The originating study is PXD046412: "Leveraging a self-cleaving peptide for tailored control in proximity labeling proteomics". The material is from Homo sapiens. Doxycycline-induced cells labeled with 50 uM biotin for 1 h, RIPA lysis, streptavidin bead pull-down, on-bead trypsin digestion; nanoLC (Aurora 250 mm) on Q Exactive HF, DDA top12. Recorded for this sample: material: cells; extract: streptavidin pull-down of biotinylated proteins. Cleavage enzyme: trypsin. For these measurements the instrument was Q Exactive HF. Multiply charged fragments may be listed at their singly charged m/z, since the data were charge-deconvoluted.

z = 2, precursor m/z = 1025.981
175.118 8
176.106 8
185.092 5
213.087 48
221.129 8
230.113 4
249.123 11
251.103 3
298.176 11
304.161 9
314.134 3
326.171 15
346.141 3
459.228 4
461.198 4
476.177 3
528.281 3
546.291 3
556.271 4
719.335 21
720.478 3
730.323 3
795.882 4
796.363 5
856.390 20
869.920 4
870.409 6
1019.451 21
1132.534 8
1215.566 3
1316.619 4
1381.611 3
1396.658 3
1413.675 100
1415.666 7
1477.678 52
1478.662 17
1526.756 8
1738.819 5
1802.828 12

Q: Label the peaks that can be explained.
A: y(12)-CH4SO = 1413.675 | y(12) = 1477.678 | y(6) = 719.335 | y(8) = 1019.451 | y(7) = 856.390 | int. PDI = 326.171 | y(15) = 1802.828 | b(2) = 249.123 | y(2) = 304.161 | y(1) = 175.118 | a(2) = 221.129 | y(13)-CH4SO = 1526.756 | y(9) = 1132.534 | b(4) = 461.198 | y(11)-CH4SO = 1316.619 | y(13)++ = 795.882 | int. IPTM(ox) = 459.228 | b(5)-H2O = 556.271 | y(10)-CH4SO = 1215.566 | int. PTM(ox) = 346.141 | int. TPD = 314.134

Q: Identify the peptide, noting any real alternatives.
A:
* FTPDIPTM(ox)LYHGTQEER, 0.99